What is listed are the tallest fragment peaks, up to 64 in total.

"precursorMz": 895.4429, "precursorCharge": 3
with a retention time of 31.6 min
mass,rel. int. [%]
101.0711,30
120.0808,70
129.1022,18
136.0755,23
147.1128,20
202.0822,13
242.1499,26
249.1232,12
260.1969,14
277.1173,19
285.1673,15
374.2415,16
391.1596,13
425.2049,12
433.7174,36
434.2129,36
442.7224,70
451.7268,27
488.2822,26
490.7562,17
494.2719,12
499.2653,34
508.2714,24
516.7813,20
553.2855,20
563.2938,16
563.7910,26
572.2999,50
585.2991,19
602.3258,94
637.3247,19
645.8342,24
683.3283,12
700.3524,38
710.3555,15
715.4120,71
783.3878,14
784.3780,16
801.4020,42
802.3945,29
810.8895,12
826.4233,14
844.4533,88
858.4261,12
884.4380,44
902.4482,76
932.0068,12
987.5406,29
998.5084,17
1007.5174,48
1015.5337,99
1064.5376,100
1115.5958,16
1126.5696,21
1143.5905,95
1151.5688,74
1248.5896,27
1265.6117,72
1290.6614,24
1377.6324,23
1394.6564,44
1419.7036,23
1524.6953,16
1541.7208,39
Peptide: QRGPNFTTLQFENSGYEINNNLK 99%
Mods: none
Theoretical neutral mass: 2683.2990 Da
Precursor mass error: +2.9 ppm
Intensity explained: 91%
Bonds covered: 19 of 22
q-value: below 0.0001
Species: Cellulophaga lytica
Identified fragments: y(1) at 147.1128, y(2) at 260.1969, y(3) at 374.2415, y(4) at 488.2822, y(5) at 602.3258, y(6) at 715.4120, y(7) at 844.4533, y(8) at 1007.5174, y(9) at 1064.5376, y(10) at 1151.5688, y(11) at 1265.6117, y(12) at 1394.6564, y(13) at 1541.7208, b(2) at 285.1673, b(5) at 553.2855, b(6) at 700.3524, b(7) at 801.4020, b(8) at 902.4482, b(8)++ at 451.7268, b(9) at 1015.5337, b(9)++ at 508.2714, b(10) at 1143.5905, b(10)++ at 572.2999, b(11) at 1290.6614, b(11)++ at 645.8342, b(12) at 1419.7036, b(12)++ at 710.3555, b(14)++ at 810.8895, y(1)-H2O at 129.1022, y(5)-NH3 at 585.2991, y(11)-NH3 at 1248.5896, y(12)-NH3 at 1377.6324, y(13)-NH3 at 1524.6953, b(6)-NH3 at 683.3283, b(7)-H2O at 783.3878, b(7)-NH3 at 784.3780, b(8)-H2O at 884.4380, b(8)-H2O++ at 442.7224, b(9)-NH3 at 998.5084, b(9)-H2O++ at 499.2653, b(10)-NH3 at 1126.5696, b(10)-H2O++ at 563.2938, b(10)-NH3++ at 563.7910, b(11)-NH3++ at 637.3247, a(1) at 101.0711, a(9) at 987.5406, a(10) at 1115.5958, int NS at 202.0822, int LQ at 242.1499, int FT at 249.1232, int FE at 277.1173, int FEN at 391.1596, imm. F at 120.0808, imm. Y at 136.0755

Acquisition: Organisms in this study: Cellulophaga lytica and Pseudosulfitobacter pseudonitzschiae. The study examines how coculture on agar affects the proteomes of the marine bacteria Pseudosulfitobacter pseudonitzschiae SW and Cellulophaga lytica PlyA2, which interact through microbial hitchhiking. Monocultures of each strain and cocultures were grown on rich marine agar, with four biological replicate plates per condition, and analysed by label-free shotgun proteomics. Experimental condition: material: cells from agar colonies; medium: RMAR agar (1.2% agar). Cleaved with trypsin. Precursors were fragmented using HCD; instrument: Orbitrap Exploris 480.